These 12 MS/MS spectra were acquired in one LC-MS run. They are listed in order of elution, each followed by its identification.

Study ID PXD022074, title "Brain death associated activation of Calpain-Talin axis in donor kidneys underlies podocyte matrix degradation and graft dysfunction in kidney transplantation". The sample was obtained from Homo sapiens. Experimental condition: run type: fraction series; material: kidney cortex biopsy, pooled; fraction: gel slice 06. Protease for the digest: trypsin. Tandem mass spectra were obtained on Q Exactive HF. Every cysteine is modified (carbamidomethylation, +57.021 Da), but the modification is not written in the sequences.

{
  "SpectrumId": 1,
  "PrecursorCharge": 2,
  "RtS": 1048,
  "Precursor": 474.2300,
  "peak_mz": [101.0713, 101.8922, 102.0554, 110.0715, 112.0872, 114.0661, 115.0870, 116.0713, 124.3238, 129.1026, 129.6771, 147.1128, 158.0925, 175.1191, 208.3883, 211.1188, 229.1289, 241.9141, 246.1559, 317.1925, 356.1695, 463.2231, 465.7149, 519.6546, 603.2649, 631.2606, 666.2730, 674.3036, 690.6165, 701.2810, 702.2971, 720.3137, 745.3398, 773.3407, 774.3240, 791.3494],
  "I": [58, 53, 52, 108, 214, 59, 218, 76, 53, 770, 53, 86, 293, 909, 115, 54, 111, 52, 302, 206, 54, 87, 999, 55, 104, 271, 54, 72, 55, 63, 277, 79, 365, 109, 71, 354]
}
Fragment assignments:
y1 +R	175.1191
y2 +A	246.1559
y3 +A	317.1925
y6 +NCE	720.3137
y7 +A	791.3494
b5	631.2606
b6 +A	702.2971
b7 +A	773.3407
y1-NH3	158.0925
y2-NH3	229.1289
y7-NH3	774.3240
b2-NH3	211.1188
a5	603.2649
a6	674.3036
a7	745.3398
parent-NH3²⁺	465.7149
imm. E	102.0554
imm. R-NH3	112.0872
Possible peptides: {"RANCEAAR": 0.98}
Order not fixed by the main ion series: N3-E5

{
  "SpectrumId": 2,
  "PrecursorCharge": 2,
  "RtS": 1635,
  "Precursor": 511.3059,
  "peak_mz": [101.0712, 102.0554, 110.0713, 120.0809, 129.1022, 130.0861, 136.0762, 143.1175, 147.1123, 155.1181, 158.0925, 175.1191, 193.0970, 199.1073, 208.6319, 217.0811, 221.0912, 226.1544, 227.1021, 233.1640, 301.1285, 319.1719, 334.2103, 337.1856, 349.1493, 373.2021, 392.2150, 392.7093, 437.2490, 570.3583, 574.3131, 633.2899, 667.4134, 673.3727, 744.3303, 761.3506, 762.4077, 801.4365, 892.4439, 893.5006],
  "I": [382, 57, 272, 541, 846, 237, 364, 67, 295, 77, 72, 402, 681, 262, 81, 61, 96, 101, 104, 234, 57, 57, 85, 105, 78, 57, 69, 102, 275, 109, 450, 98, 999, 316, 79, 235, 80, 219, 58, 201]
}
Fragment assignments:
y1 +K	147.1123
y5	570.3583
y6 +P	667.4134
y6²⁺	334.2103
y8 +PE	893.5006
b2 +KP	226.1544
b7	762.4077
y1-H2O	129.1022
y1-NH3	130.0861
b3-H2O	337.1856
b7-NH3²⁺	373.2021
imm. E	102.0554
Possible peptides: {"KPEPPVNLK": 0.99}
Order not fixed by the main ion series: P5-N7

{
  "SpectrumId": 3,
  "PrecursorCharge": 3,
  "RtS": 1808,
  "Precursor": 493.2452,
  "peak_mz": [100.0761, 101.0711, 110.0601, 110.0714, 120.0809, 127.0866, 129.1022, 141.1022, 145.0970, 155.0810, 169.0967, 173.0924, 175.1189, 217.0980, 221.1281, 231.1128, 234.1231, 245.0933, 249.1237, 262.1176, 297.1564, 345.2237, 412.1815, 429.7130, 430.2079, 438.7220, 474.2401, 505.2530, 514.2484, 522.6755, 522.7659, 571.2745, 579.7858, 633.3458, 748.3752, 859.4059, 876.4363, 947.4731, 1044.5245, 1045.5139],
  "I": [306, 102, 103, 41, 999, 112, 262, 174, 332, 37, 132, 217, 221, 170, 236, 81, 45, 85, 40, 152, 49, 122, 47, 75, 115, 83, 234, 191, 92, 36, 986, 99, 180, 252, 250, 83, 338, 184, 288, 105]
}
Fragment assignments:
y1 +R	175.1189
y3 +GI	345.2237
y4 +C	505.2530
y5 +K	633.3458
y6 +D	748.3752
y7 +Q	876.4363
y7²⁺	438.7220
y8 +A	947.4731
y8²⁺	474.2401
y9 +P	1044.5245
y9²⁺	522.7659
y10²⁺ +N	579.7858
b2 +AT	173.0924
y7-NH3	859.4059
y7-H2O²⁺	429.7130
y7-NH3²⁺	430.2079
y9-NH3²⁺	514.2484
y10-NH3²⁺	571.2745
b2-H2O	155.0810
a2	145.0970
internal PA-CO	141.1022
internal PA	169.0967
internal TF-CO	221.1281
internal TF-H2O	231.1128
internal FN-CO	234.1231
internal TF	249.1237
internal FN	262.1176
internal PAQ	297.1564
internal PAQD	412.1815
imm. Q	101.0711
imm. F	120.0809
Possible peptides: {"ATFNPAQDKCGIR": 0.99}
Order not fixed by the main ion series: A1-T2, G11-I12

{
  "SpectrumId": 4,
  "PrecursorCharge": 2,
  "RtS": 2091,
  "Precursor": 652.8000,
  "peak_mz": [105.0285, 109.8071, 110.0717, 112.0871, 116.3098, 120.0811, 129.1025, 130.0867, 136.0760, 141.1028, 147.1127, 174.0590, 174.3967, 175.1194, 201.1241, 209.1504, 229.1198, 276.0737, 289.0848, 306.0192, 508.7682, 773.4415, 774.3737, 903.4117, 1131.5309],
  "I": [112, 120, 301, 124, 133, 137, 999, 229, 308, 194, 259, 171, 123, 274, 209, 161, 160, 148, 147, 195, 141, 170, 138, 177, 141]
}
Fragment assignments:
y1 +K	147.1127
y8	774.3737
y9 +E	903.4117
y10²⁺ +L	508.7682
y11 +D	1131.5309
b1 +(+42.01)-M	174.0590
b2 +D	289.0848
y1-H2O	129.1025
y1-NH3	130.0867
y2-NH3	201.1241
imm. R-NH3	112.0871
Possible peptides: {"(+42.01)-MDLEGDRNGGAK": 0.90}
Order not fixed by the main ion series: G5-A11

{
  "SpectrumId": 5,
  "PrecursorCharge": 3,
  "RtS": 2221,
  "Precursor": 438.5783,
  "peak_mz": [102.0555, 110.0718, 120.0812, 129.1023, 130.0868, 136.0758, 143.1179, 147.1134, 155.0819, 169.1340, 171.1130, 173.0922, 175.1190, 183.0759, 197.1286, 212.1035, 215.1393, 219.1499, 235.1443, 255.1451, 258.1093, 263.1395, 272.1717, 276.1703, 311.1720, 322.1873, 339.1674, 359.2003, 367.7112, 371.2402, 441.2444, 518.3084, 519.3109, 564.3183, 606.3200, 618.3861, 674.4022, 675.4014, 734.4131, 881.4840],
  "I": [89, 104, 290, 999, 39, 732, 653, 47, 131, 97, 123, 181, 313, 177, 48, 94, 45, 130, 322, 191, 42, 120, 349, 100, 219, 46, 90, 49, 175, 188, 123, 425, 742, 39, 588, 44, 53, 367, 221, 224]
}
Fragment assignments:
y1 +R	175.1190
y6	606.3200
y7 +K	734.4131
y7²⁺	367.7112
y8 +F	881.4840
y8²⁺	441.2444
b2 +GL	171.1130
y7-NH3²⁺	359.2003
a2	143.1179
imm. F	120.0812
imm. Y	136.0758
Possible peptides: {"GLYVFKGSSTVR": 0.90}
Order not fixed by the main ion series: G1-L2, Y3-V4, G7-V11

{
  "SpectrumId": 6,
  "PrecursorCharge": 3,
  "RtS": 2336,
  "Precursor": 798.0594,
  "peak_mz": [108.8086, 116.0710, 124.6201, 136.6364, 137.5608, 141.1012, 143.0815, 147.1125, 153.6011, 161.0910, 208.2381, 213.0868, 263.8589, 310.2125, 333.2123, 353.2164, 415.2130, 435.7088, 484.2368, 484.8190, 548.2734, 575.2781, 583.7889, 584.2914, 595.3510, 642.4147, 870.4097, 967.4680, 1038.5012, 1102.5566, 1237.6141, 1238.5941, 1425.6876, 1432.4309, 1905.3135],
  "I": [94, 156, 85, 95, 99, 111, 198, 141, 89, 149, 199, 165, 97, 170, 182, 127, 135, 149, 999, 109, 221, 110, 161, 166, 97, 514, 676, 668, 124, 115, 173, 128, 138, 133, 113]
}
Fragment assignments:
y1 +K	147.1125
y3 +HM	415.2130
y8	870.4097
y8²⁺	435.7088
y9 +P	967.4680
y9²⁺	484.2368
y10 +A	1038.5012
y12 +EA	1238.5941
y20²⁺	1102.5566
b13	1425.6876
a2	161.0910
internal AA	143.0815
internal PD	213.0868
Possible peptides: {"STPDLLRDQQEAAPPGSVDHMK": 0.90}
Order not fixed by the main ion series: S1-T2, P3-Q10, E11-A12, P15-D19, H20-M21

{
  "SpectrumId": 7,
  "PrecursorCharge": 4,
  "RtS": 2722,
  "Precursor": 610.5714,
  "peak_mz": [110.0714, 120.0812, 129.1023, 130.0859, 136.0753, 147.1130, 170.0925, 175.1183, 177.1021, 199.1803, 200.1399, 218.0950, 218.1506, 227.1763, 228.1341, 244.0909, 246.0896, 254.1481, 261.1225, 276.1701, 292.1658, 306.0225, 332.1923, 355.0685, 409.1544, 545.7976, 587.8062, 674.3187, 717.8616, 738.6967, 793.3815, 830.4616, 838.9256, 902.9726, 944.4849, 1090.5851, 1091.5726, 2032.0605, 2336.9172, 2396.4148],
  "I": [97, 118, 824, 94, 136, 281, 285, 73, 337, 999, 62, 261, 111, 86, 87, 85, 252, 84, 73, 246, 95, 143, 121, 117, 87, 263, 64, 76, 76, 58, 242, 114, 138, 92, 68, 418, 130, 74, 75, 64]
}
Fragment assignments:
y1 +K	147.1130
y2 +A	218.1506
y3 +N	332.1923
y7	830.4616
y9 +PY	1090.5851
y9²⁺	545.7976
y12²⁺ +DQT	717.8616
y14²⁺ +EI	838.9256
y15²⁺ +K	902.9726
b2 +II	227.1763
y1-H2O	129.1023
y1-NH3	130.0859
y2-H2O	200.1399
y10-NH3²⁺	587.8062
a2	199.1803
internal NM-CO	218.0950
internal IN	228.1341
internal DQ	244.0909
internal NM	246.0896
internal PY	261.1225
internal YK	292.1658
internal NMY	409.1544
imm. Y	136.0753
Possible peptides: {"IINMYKEIDQTPYKQEINAK": 0.90}
Order not fixed by the main ion series: N3-Y5, E7-I8, D9-T11, P12-Y13, K14-I17

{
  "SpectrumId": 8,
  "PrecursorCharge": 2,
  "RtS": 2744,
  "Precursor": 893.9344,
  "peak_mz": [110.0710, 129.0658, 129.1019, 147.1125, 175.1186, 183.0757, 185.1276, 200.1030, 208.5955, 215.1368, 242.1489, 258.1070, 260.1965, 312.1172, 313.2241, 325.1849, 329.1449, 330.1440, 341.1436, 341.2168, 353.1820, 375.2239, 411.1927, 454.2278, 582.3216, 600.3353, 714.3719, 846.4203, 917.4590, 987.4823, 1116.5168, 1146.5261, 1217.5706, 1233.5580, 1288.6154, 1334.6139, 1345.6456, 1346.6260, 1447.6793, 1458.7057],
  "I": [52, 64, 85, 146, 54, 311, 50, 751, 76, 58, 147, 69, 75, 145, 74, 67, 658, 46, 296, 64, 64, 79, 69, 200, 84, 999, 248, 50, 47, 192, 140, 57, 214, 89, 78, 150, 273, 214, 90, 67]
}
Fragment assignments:
y1 +K	147.1125
y2 +L	260.1965
y3 +D	375.2239
y5 +PQ	600.3353
y6 +N	714.3719
y8 +CL	987.4823
y9 +E	1116.5168
y10 +T	1217.5706
y11 +A	1288.6154
y12 +G	1345.6456
y13 +L	1458.7057
b2 +AQ	200.1030
b3 +E	329.1449
y1-H2O	129.1019
y5-H2O	582.3216
b2-NH3	183.0757
b3-NH3	312.1172
internal GA	129.0658
internal LGA	242.1489
internal QE	258.1070
internal LNP	325.1849
internal PQD	341.1436
internal PQDL	454.2278
Possible peptides: {"AQELGATECLNPQDLK": 0.99}
Order not fixed by the main ion series: A1-Q2, C9-L10, P12-Q13

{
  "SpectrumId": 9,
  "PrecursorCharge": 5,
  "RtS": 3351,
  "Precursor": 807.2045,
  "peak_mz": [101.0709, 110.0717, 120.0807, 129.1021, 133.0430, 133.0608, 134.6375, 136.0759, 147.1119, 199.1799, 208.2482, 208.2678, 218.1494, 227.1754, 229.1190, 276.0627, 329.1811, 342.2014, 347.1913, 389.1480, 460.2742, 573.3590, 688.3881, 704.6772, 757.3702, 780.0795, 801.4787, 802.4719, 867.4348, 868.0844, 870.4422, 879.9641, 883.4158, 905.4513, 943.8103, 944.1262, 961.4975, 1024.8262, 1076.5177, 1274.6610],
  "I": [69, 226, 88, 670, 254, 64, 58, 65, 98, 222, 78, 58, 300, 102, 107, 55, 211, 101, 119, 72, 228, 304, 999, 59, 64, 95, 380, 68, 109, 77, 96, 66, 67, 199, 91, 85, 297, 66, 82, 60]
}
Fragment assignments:
y1 +K	147.1119
y2 +A	218.1494
y3 +E	347.1913
y4 +I	460.2742
y5 +L	573.3590
y6 +D	688.3881
y7 +I	801.4787
y8 +C	961.4975
y9 +D	1076.5177
b2 +IL	227.1754
b7	870.4422
b10 +LYQ	1274.6610
b15²⁺	879.9641
b23³⁺	905.4513
y1-H2O	129.1021
y3-H2O	329.1811
a2	199.1799
internal EV	229.1190
internal DC	276.0627
internal IDL	342.2014
internal DCI	389.1480
imm. Q	101.0709
imm. H	110.0717
imm. C(cam)	133.0430
imm. Y	136.0759
Possible peptides: {"ILKEEQELYQKEGLGVNEVHYVDNQDCIDLIEAK": 0.90}
Order not fixed by the main ion series: K3-E7, L8-Q10, K11-G15, V16-D23, N24-Q25

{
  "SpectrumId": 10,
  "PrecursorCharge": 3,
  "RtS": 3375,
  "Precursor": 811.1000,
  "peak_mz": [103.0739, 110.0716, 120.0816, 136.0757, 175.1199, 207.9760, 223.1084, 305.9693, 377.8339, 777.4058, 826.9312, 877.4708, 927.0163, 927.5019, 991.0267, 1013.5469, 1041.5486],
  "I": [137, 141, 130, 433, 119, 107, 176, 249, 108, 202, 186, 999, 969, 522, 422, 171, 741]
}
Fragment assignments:
y1 +R	175.1199
y9	1041.5486
y15²⁺	777.4058
y16²⁺ +V	826.9312
y17²⁺ +T	877.4708
y18²⁺ +V	927.0163
y19²⁺ +Q	991.0267
a2	223.1084
imm. F	120.0816
imm. Y	136.0757
Possible peptides: {"YSVTQVTVEAVAAAGSPPRFPQR": 0.90}
Order not fixed by the main ion series: Y1-T4, E9-A14, G15-Q22

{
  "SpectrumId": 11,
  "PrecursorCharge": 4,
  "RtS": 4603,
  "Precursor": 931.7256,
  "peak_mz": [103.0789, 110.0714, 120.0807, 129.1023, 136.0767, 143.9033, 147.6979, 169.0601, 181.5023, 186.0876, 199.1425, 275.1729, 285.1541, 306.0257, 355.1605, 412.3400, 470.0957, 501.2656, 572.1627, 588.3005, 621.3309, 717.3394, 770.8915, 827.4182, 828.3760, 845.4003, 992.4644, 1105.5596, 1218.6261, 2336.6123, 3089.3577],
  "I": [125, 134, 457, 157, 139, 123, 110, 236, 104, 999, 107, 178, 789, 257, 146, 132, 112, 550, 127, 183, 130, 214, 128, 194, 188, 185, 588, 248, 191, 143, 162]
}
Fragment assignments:
y2 +QK	275.1729
y4 +PE	501.2656
y5 +S	588.3005
y6 +E	717.3394
y7 +Q	845.4003
y8 +F	992.4644
y9 +L	1105.5596
y10 +L	1218.6261
b2 +GQ	186.0876
b3 +V	285.1541
b13²⁺	770.8915
b14²⁺ +L	827.4182
y1-H2O	129.1023
y7-NH3	828.3760
b2-NH3	169.0601
internal PEQ	355.1605
imm. H	110.0714
imm. F	120.0807
imm. Y	136.0767
Possible peptides: {"GQVLFDKVCEHLNLLEKDYFGLLFQESPEQK": 0.90}
Order not fixed by the main ion series: G1-Q2, L4-N13, L15-G21, P28-E29, Q30-K31

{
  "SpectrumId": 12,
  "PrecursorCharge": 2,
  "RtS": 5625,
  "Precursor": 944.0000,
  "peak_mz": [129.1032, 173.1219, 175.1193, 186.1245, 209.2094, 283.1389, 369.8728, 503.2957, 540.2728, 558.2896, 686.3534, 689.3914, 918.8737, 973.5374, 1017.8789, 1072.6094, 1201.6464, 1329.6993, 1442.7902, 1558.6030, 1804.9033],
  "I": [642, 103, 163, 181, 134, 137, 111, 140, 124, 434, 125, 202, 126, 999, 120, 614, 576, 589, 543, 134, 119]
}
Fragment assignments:
y1 +R	175.1193
y4 +SLQ	503.2957
y6 +SV	689.3914
y9 +GQV	973.5374
y10 +V	1072.6094
y11 +E	1201.6464
y12 +Q	1329.6993
y13 +L	1442.7902
b6	558.2896
b7 +Q	686.3534
b6-H2O	540.2728
internal GK	186.1245
Possible peptides: {"GSDGKLQEVGQVSVSLQR": 0.90}
Order not fixed by the main ion series: G1-K5, G10-V12, S13-V14, S15-Q17